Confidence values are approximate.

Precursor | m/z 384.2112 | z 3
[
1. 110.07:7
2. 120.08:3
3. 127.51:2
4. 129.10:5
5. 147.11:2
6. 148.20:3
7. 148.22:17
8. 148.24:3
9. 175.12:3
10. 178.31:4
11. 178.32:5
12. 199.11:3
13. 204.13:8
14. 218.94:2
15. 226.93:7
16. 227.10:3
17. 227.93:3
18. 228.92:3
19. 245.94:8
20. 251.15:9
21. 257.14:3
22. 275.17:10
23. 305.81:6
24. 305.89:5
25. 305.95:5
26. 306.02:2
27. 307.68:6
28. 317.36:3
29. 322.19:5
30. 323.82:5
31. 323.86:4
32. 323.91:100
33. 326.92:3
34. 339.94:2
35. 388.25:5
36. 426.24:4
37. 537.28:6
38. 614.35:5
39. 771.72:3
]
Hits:
- IHASQPELAGK | 0.99
PTMs: none
Elemental formula: C50H83N15O16
Calculated monoisotopic mass: 1149.6142 Da
Matched intensity: 24%
Cleavages seen: 7 of 10
Observed mass: 1149.612 Da
Assignments:
[
1. 110.07:7 immonium H
2. 120.08:3 none
3. 127.51:2 none
4. 129.10:5 y1-H2O
5. 147.11:2 y1
6. 148.20:3 none
7. 148.22:17 none
8. 148.24:3 none
9. 175.12:3 none
10. 178.31:4 none
11. 178.32:5 none
12. 199.11:3 none
13. 204.13:8 y2
14. 218.94:2 none
15. 226.93:7 none
16. 227.10:3 none
17. 227.93:3 none
18. 228.92:3 none
19. 245.94:8 none
20. 251.15:9 b2
21. 257.14:3 none
22. 275.17:10 y3
23. 305.81:6 none
24. 305.89:5 none
25. 305.95:5 none
26. 306.02:2 none
27. 307.68:6 y6^2
28. 317.36:3 none
29. 322.19:5 b3
30. 323.82:5 none
31. 323.86:4 none
32. 323.91:100 none
33. 326.92:3 none
34. 339.94:2 none
35. 388.25:5 y4
36. 426.24:4 none
37. 537.28:6 b5
38. 614.35:5 y6
39. 771.72:3 none
]

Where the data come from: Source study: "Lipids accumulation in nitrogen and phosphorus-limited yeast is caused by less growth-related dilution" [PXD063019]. The study covers Yarrowia lipolytica and Rhodotorula toruloides. Experimental condition: strain: IFO0880; material: cells; method: label-free data-dependent acquisition, Orbitrap Fusion Lumos. Digestion protease: trypsin. MS/MS fragmentation: HCD.